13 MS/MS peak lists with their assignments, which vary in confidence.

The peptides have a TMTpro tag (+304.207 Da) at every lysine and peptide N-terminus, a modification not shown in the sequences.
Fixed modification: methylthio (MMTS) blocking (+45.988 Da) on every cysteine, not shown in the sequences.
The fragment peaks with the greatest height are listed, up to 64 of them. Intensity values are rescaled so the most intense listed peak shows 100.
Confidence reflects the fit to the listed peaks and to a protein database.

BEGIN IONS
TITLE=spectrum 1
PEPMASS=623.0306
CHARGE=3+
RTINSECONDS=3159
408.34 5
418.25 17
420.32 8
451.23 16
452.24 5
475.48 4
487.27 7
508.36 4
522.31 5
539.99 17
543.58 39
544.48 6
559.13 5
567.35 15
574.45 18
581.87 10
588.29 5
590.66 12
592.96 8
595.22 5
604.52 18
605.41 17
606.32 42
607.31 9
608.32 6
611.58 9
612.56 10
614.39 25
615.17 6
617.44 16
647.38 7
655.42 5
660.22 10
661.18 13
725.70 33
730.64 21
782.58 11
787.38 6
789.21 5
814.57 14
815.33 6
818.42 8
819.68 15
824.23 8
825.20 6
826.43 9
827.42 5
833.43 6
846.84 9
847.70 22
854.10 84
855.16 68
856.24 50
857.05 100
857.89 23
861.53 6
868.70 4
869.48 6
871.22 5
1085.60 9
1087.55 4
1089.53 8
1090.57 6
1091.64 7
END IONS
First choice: IKVEELENER
Assignment confidence: 75%
Competing matches: something else, probability 25%
Assigned peaks: y5 660.22, b3++ 475.48, b4++ 539.99, b5++ 604.52, b6++ 661.18, b8++ 782.58, b9++ 846.84, y3 or b1 418.25, y9++ or b7++ 725.70

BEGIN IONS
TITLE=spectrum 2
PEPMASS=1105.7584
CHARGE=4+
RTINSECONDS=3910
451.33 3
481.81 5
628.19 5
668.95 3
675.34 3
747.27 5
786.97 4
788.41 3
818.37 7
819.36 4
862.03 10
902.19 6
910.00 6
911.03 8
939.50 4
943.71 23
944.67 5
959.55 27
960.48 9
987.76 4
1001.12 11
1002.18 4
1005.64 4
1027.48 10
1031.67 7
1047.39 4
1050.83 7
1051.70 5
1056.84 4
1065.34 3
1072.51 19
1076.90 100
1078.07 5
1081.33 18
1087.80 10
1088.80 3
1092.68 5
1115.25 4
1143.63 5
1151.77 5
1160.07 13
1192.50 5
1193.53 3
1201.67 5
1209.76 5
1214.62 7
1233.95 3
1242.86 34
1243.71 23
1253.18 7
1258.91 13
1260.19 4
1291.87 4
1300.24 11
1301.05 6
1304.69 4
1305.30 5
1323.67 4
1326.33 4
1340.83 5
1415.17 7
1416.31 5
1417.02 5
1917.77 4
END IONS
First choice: unassigned

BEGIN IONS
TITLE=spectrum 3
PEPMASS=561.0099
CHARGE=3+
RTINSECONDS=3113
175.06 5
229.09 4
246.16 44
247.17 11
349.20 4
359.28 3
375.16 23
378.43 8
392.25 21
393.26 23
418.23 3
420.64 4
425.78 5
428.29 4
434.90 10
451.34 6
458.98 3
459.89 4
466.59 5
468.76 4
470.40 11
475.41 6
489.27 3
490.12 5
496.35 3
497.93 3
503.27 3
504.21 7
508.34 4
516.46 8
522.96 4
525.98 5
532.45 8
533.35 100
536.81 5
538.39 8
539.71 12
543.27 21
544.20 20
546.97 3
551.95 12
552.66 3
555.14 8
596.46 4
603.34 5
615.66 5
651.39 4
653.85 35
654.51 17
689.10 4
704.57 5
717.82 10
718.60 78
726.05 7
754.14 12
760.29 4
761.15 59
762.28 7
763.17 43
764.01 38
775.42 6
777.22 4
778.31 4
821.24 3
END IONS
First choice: LKVELDEAR
Assignment confidence: 95%
Assigned peaks: y1 175.06, y2 246.16, y3 375.16, y4 490.12, y5 603.34, b1 418.23, b4++ 539.71, b5++ 596.46, b6++ 653.85, b7++ 718.60, b8++ 754.14

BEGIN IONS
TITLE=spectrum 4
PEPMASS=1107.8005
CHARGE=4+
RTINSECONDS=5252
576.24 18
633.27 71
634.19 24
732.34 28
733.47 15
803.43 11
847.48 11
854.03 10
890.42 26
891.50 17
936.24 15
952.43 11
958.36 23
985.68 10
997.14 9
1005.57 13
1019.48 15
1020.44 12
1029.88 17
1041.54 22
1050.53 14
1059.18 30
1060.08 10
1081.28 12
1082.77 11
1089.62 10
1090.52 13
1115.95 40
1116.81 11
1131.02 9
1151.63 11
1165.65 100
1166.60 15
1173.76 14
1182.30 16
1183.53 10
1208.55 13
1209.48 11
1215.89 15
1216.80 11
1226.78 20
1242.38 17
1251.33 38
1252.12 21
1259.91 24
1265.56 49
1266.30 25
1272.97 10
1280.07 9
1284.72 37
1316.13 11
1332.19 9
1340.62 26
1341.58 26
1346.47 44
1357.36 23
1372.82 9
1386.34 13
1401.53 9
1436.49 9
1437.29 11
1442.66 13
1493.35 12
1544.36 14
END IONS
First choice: unknown

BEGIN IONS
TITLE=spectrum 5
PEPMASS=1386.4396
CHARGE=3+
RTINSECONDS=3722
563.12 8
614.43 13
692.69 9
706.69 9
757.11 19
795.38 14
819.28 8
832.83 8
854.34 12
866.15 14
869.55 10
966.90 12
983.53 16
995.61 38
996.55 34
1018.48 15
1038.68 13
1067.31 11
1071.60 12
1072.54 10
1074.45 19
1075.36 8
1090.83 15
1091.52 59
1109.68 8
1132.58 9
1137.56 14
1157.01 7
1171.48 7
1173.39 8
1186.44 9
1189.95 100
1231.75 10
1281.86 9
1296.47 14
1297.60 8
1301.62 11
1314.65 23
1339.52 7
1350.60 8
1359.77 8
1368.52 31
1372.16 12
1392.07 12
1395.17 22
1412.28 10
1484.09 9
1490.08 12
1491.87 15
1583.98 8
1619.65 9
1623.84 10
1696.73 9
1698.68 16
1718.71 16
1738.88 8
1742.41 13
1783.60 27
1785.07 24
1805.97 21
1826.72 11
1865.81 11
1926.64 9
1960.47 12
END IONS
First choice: no confident match

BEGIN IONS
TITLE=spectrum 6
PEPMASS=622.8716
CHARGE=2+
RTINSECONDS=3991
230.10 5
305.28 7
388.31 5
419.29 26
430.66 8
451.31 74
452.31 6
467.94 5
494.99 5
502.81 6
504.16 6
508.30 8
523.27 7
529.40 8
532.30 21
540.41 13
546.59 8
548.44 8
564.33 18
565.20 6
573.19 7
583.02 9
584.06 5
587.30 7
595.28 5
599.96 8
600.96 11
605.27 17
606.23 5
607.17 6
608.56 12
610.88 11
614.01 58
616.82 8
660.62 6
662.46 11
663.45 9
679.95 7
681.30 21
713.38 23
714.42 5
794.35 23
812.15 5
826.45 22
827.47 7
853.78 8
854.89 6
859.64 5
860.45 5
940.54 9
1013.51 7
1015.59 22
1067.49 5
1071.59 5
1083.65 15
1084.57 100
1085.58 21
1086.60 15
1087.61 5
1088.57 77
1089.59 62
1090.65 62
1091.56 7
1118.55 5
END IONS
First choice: unknown

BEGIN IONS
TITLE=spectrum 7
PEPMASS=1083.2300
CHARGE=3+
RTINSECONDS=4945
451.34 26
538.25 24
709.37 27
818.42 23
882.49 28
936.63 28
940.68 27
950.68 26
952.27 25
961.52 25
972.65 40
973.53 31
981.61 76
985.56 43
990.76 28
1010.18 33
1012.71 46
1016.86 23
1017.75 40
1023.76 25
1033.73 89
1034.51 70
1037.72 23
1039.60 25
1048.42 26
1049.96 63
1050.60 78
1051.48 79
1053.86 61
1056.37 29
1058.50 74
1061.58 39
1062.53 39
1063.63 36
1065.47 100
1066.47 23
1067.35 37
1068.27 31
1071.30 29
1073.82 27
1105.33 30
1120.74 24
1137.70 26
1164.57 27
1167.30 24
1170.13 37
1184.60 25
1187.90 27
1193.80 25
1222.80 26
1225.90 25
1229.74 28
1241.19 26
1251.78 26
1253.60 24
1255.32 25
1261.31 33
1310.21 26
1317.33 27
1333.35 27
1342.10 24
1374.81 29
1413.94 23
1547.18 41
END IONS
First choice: not identified

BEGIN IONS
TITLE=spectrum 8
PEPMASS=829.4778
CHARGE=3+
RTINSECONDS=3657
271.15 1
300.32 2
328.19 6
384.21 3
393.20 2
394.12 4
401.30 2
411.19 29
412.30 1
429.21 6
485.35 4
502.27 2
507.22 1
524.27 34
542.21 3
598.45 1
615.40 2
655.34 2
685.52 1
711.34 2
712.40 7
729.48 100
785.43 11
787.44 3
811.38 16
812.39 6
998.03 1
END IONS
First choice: not identified

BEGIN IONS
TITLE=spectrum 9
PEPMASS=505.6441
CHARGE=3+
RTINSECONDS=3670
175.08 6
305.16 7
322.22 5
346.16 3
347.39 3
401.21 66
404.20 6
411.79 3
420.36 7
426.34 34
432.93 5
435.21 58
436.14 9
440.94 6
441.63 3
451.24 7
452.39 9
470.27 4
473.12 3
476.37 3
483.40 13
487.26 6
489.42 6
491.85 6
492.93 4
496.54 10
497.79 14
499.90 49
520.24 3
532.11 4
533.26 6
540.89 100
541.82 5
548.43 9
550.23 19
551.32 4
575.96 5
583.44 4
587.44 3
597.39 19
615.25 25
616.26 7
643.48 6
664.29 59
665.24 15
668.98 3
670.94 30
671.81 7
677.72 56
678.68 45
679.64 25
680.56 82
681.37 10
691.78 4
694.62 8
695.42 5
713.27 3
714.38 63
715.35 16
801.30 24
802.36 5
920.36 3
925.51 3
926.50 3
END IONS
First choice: DKLDIFR
Assignment confidence: 95%
Assigned peaks: y1 175.08, y2 322.22, y3 435.21, y4 550.23, y6++ 548.43, b1 420.36, b3++ 483.40, b4++ 540.89, b5++ 597.39, b6++ 670.94, y2-NH3 305.16, p-H2O+++ 499.90, y3 M+1 436.14, y4 M+1 551.32

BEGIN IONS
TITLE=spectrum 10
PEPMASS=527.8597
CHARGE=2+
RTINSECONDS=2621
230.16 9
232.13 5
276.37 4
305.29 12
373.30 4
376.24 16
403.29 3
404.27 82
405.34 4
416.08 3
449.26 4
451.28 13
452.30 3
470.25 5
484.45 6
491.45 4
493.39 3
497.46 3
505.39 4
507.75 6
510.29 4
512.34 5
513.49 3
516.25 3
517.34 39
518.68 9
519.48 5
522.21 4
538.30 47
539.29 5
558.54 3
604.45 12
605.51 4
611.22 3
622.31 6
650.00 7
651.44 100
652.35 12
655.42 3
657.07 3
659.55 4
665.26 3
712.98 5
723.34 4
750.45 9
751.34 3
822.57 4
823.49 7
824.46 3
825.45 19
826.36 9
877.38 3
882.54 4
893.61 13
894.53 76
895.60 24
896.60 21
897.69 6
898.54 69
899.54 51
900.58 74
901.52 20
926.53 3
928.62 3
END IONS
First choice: no confident match

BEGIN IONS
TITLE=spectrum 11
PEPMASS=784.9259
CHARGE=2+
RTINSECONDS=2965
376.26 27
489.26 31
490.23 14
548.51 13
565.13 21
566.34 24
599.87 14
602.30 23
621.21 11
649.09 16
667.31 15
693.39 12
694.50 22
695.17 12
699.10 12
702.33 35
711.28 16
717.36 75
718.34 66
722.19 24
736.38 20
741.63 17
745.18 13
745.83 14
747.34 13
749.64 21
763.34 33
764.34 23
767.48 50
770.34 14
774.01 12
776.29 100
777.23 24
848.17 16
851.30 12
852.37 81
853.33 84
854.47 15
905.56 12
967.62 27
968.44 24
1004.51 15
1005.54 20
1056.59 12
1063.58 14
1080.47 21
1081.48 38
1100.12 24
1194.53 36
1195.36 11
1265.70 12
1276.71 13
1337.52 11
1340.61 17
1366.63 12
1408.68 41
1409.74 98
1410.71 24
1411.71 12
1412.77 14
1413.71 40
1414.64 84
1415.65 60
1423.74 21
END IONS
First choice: ALLDASETTSTR
Assignment confidence: 70%
Competing matches: something else, probability 30%
Assigned peaks: y5 565.13, y8 852.37, y10 1080.47, b1 376.26, b2 489.26, b3 602.30, b4 717.36, b7 1004.51, b5-H2O 770.34, p-H2O++ 776.29, b2 M+1 490.23

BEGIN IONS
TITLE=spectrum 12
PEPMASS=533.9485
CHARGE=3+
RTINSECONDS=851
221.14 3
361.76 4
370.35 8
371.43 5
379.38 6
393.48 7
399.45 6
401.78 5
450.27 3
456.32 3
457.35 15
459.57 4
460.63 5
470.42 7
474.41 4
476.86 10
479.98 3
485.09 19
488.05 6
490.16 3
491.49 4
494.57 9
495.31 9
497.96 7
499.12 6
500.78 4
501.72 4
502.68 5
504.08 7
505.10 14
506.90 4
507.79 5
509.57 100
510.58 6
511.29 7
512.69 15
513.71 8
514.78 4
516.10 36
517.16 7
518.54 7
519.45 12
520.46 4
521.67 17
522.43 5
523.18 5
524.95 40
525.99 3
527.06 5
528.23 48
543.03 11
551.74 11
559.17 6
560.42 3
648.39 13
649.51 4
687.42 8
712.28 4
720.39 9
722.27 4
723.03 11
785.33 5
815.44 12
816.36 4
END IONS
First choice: QNTHQQQQQR
Assignment confidence: 50%
Competing matches: something else, probability 50%
Assigned peaks: y4 559.17, y5 687.42, y6 815.44, y7++ 476.86, b3 648.39, b4 785.33, b5++ 457.35, b6++ 521.67, a2 519.45, b6-H2O++ or b6-NH3++ 512.69, p-H2O+++ 528.23, y6 M+1 816.36

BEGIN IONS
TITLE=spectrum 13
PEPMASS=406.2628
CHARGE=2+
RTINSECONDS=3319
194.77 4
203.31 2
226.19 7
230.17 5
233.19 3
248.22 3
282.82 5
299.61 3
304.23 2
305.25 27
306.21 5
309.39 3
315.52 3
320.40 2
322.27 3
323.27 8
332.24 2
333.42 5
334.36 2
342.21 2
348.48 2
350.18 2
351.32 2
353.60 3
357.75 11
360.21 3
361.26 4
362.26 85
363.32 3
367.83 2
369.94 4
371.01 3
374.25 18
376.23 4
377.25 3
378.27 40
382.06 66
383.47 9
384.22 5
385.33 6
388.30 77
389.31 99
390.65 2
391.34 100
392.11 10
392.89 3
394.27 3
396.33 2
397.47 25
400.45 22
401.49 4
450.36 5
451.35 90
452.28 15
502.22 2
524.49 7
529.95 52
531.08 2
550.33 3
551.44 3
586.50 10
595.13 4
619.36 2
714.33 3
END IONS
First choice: none found

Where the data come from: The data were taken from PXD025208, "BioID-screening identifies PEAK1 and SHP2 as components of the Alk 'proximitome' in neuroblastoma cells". Organism: Homo sapiens. The study used BioID proximity labelling to identify proteins near the receptor tyrosine kinase ALK in neuroblastoma cells. Cells expressing inducible ALK-BirA* fusions were stimulated with ALKAL ligands with or without the ALK inhibitor lorlatinib. Biotinylated proteins were pulled down and quantified by TMT multiplexing. Conditions of this sample: strain: neuroblastoma cell line expressing inducible ALK-BirA*; material: cells; extract: streptavidin pull-down of biotinylated proteins. The peptides result from digestion with trypsin. Spectra from Orbitrap Fusion Lumos, fragmentation method CID. The fragment scans are low resolution (about ±0.5 m/z).